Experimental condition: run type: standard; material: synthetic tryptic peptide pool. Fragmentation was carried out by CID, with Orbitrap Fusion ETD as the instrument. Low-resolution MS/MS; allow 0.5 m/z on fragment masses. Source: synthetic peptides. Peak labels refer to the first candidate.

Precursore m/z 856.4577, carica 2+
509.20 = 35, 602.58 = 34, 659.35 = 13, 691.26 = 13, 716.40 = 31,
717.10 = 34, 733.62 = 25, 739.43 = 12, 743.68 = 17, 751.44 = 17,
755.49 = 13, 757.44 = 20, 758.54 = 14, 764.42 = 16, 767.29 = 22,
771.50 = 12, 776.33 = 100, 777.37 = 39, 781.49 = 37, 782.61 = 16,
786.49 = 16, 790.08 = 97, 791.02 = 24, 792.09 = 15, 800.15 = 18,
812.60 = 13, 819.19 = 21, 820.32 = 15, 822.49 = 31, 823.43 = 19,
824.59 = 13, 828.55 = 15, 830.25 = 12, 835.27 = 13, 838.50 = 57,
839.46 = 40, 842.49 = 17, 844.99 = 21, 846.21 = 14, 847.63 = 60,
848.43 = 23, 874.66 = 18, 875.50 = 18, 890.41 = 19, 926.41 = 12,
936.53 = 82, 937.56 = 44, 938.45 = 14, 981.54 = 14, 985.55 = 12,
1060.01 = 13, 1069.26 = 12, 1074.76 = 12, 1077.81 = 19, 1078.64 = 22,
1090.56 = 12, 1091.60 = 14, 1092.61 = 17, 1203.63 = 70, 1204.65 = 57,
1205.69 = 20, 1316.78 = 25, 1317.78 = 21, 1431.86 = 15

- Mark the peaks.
  y(4) 509.20; y(7) 776.33; y(8) 890.41; y(13)^2+ 757.44; b(6) 659.35; b(7) 822.49; b(8) 936.53; b(10) 1090.56; b(11) 1203.63; b(11)^2+ 602.58; b(12) 1316.78; b(13) 1431.86; b(13)^2+ 716.40; b(14)^2+ 790.08; precursor-H2O^2+ 847.63; y(7) isotope 777.37; b(7) isotope 823.43; b(8) isotope 937.56; b(11) isotope 1204.65; b(12) isotope 1317.78

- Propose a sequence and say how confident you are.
  VVLHPLYNPGILDFD (99%)

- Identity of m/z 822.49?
  At m/z 822.49: b(7), corresponding to the first 7 residues (VVLHPLY), charge 1+.

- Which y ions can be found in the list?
  y4, y7, y8 and y13.

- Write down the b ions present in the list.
  b6, b7, b8, b10, b11, b12, b13 and b14.